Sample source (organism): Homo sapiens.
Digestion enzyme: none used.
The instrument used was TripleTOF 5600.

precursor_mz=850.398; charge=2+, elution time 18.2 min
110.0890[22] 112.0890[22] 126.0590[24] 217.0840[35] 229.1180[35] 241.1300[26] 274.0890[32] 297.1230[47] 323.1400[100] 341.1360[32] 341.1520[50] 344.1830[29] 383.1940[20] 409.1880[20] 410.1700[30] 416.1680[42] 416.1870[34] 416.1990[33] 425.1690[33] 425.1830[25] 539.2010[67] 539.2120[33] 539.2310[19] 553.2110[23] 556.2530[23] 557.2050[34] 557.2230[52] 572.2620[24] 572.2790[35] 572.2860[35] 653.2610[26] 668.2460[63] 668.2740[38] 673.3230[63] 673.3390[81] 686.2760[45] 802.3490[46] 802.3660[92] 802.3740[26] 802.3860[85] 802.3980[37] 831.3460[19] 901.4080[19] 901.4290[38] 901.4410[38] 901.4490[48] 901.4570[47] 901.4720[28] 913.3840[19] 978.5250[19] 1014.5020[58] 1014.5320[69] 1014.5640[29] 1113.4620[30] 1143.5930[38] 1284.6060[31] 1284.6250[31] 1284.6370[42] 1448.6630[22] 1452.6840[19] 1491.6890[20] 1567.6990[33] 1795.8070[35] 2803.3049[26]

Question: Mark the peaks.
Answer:
572.2790: y6
673.3230: y7
802.3660: y8
901.4410: y9
1014.5320: y10
572.2860: y11++
341.1520: b3
557.2230: b5
686.2760: b6
1284.6060: b11
1452.6840: b13
323.1400: b3-H2O
539.2120: b5-H2O
668.2460: b6-H2O
1491.6890: b14-H2O
344.1830: int. TEL

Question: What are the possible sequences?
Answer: [Gln->pyro-Glu]-QTQDTELVETRPAGDG, probability 0.99

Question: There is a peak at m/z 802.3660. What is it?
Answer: You are looking at y8 at m/z 802.3660, which corresponds to the last 8 residues (ETRPAGDG), charge 1+.